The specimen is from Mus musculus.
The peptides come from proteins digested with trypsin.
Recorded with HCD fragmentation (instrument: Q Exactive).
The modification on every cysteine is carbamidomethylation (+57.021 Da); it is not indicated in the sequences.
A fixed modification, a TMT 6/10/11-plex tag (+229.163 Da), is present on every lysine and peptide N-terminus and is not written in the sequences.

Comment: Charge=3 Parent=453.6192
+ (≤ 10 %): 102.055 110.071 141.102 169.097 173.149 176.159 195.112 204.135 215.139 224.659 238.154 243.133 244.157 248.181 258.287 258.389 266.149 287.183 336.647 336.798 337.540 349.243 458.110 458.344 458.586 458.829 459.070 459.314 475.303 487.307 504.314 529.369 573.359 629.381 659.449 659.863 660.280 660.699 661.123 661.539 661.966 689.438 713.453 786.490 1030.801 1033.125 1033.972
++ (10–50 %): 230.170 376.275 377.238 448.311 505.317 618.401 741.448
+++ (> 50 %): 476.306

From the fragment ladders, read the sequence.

Precursor at m/z 453.6192 and 3+, hence neutral mass 1357.836 Da.

From a start of water plus a proton (19.018), the y ions read from the C-terminal end:
y1 376.275: +357.257 = K(+229.16)
y2 505.317: +129.042 = E
y3 618.401: +113.084 = L/I
y4 689.438: +71.037 = A
y5 786.490: +97.052 = P
Last y -> MH+ (whole peptide): 572.35 = a gap (residues unknown)

The b ladder begins at 1.007 (a proton) and is read from the N-terminus:
b1 377.238: +376.231 = F with the terminal +229.16
b2 476.306: +99.068 = V
b3 573.359: +97.053 = P
b5 741.448: +168.089 = a gap, perhaps A + P
Taking water and the last b ion from MH+ leaves 599.38 = a gap (residues unknown)

The matched peptide is FVPPALEK, calculated mass 1357.838 Da. The steps do not tell L from I, so the letters chosen there are not shown by the ladders.

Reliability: 0.99
Fragment annotation: 376.275 is y1 | 505.317 is y2 | 618.401 is y3 | 689.438 is y4 | 786.490 is y5 | 377.238 is b1 | 476.306 is b2 | 573.359 is b3 | 741.448 is b5 | 487.307 is y2-H2O | 244.157 is y2-H2O(2+) | 349.243 is a1 | 448.311 is a2 | 713.453 is a5 | 141.102 is internal PA-CO | 169.097 is internal PA | 195.112 is internal PP | 215.139 is internal LE-CO | 243.133 is internal LE | 266.149 is internal PPA | 102.055 is imm E | 230.170 is tag ion